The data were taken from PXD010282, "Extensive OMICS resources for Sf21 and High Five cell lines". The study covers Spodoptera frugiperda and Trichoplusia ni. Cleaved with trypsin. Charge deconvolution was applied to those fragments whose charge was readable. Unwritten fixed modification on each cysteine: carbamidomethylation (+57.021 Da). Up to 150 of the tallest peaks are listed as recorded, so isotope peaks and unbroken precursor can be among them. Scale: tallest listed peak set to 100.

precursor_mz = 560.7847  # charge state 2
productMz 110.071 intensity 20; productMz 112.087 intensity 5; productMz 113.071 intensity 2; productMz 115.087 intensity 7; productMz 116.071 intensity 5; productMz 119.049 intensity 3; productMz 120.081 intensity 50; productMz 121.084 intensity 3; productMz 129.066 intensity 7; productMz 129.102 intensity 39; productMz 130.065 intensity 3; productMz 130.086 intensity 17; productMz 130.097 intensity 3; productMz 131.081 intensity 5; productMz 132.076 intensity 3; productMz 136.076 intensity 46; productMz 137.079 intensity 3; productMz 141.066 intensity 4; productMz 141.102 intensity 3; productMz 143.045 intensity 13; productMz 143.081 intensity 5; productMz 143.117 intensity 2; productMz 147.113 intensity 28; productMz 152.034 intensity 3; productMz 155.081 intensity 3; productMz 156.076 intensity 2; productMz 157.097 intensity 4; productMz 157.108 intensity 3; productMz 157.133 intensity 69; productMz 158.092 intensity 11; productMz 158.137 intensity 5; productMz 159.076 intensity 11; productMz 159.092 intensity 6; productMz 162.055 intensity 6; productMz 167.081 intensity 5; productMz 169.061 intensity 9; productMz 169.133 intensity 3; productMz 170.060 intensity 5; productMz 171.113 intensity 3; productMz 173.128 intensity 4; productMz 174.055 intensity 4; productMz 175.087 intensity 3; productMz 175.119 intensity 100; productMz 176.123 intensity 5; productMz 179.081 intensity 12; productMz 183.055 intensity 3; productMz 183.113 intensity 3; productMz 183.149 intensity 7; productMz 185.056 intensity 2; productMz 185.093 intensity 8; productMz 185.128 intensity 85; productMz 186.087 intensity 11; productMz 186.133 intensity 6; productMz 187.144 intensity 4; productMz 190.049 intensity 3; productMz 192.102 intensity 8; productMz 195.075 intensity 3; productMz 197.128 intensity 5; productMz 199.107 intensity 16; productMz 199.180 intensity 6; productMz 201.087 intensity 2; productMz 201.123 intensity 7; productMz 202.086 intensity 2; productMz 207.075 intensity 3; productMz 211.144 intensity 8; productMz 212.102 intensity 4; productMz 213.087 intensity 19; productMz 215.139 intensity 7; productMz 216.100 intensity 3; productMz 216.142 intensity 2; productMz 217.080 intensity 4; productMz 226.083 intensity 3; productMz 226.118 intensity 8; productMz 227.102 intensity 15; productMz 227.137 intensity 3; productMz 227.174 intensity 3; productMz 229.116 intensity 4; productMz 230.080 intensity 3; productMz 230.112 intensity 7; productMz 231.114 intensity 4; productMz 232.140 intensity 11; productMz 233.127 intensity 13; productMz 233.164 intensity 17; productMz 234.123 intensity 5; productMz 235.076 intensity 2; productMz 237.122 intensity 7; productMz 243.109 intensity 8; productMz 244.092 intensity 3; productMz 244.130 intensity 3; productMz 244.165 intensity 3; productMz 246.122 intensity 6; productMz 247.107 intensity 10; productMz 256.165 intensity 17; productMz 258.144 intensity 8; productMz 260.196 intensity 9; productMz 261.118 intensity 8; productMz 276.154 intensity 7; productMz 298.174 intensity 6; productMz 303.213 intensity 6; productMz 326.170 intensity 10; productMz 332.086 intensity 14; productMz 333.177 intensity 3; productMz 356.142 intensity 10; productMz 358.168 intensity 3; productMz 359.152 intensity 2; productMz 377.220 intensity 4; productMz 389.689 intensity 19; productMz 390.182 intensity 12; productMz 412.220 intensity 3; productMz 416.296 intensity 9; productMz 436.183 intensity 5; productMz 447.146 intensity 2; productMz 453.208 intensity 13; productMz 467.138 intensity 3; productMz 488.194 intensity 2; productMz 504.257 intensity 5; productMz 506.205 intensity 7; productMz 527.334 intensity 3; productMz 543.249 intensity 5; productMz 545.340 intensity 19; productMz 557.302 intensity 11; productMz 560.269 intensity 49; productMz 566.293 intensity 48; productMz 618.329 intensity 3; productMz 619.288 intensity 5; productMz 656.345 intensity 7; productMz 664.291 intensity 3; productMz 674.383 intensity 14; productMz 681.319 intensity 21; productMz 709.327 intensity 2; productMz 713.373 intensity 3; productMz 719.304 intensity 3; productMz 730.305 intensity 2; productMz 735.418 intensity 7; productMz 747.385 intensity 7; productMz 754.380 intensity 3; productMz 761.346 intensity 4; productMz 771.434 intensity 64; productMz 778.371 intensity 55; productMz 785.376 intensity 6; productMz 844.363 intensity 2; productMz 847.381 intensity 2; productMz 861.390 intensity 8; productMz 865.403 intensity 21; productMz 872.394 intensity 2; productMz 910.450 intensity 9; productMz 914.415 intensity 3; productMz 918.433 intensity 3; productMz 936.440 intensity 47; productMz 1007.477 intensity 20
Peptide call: LAASPDIYDR (99%)
Elemental formula: C49H77N13O17 | Precursor error: -1.1 ppm
Peak assignments: 175.12 is y1 | 453.21 is y3 | 566.29 is y4 | 681.32 is y5 | 778.37 is y6 | 389.69 is y6^2+ | 865.40 is y7 | 936.44 is y8 | 1007.48 is y9 | 185.13 is b2 | 256.17 is b3 | 157.11 is y1-H2O | 158.09 is y1-NH3 | 436.18 is y3-NH3 | 664.29 is y5-NH3 | 761.35 is y6-NH3 | 918.43 is y8-H2O | 157.13 is a2 | 115.09 is internal-AA-CO | 131.08 is internal-AS-CO | 141.07 is internal-AS-H2O | 143.08 is internal-AA | 157.10 is internal-SP-CO | 159.08 is internal-AS | 167.08 is internal-SP-H2O | 185.09 is internal-SP | 201.12 is internal-DI-CO | 212.10 is internal-AAS-H2O | 213.09 is internal-PD | 229.12 is internal-DI | 230.11 is internal-AAS | 326.17 is internal-PDI | 112.09 is Imm-R-NH3 | 136.08 is Imm-Y | 137.08 is Imm-Y isotope | 158.14 is a2 isotope | 176.12 is y1 isotope | 186.13 is b2 isotope